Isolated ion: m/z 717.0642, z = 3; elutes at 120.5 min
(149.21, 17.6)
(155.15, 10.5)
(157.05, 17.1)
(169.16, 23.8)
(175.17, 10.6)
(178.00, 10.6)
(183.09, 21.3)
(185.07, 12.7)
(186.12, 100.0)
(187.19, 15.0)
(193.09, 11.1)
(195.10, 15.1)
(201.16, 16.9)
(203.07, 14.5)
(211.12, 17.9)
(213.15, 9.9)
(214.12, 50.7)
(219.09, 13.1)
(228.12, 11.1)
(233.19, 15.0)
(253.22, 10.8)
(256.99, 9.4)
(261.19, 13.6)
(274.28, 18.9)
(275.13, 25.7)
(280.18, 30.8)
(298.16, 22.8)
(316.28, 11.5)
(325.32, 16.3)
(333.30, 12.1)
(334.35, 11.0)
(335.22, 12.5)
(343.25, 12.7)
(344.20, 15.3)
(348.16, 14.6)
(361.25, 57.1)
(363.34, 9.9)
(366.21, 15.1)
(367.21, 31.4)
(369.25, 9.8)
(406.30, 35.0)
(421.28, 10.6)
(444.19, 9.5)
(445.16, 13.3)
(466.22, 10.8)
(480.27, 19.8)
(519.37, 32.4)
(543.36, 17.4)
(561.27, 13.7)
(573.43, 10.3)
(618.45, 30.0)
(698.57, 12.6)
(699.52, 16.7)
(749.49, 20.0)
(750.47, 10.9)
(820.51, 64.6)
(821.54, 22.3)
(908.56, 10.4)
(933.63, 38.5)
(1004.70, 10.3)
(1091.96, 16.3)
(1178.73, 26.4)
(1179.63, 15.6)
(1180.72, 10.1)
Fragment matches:
275.13: y3 +GAK
406.30: y4 +M
519.37: y5 +L
618.45: y6 +V
749.49: y7 +M
820.51: y8 +A
933.63: y9 +L
1004.70: y10 +A
1178.73: y12 +SS
214.12: b2 +NV
361.25: b3 +F
573.43: b11^2
201.16: y2-17
343.25: b3-18
344.20: b3-17
543.36: b5-18
186.12: a2
333.30: a3
750.47: y7 iso1
821.54: y8 iso1
1179.63: y12 iso1
Assignment: NVFISPLSISSALAMVLMGAK
Match confidence: medium, 75%
Next best: NVFISPLSLSSALAMVLMGAK (very low, 25%)

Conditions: Proteins were digested with trypsin. Fragmentation | HCD. Fragment m/z values are accurate only to about 0.5.